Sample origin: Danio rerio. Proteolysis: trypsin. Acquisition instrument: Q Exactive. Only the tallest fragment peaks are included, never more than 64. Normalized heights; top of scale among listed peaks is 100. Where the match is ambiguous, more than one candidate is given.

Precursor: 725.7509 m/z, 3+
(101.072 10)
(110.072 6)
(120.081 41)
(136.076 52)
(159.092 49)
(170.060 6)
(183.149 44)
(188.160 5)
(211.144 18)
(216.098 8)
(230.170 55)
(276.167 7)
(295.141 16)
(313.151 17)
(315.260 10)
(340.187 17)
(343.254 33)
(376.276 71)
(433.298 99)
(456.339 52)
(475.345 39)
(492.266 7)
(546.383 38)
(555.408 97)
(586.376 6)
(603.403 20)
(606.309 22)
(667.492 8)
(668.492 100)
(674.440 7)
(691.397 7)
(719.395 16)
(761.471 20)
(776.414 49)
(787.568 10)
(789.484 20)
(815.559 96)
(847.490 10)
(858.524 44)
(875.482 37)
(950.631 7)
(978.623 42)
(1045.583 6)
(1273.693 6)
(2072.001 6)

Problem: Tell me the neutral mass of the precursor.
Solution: A neutral mass of 2174.231 Da follows from (m/z − 1.00728) × 3.

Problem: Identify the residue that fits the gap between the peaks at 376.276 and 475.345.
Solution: Gap 99.069: valine (V), residue mass 99.068.

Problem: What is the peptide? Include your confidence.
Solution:
1. (+229.16)-FDNIGVLGLDLWQVK(+229.16) (99%)

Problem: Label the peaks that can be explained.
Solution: {"imm Q": 101.07, "imm F": 120.08, "imm W": 159.09, "intact tag": 230.17, "y1": 376.28, "y2": 475.35, "b2": 492.27, "y3-NH3": 586.38, "y3": 603.40, "b3": 606.31, "a4": 691.40, "b4": 719.40, "b5": 776.41, "y4": 789.48, "a6": 847.49, "b6": 875.48, "b8": 1045.58, "b10": 1273.69}
Another precursor seems to contribute: (+229.16)-ILVLFYPLEPSQIGK(+229.16)/3 at m/z 725.78, with y2 433.30, b2 456.34, y3 546.38, b3 555.41, b4 668.49, y4 674.44, y5 761.47, b5 815.56, y6 858.52, b6 978.62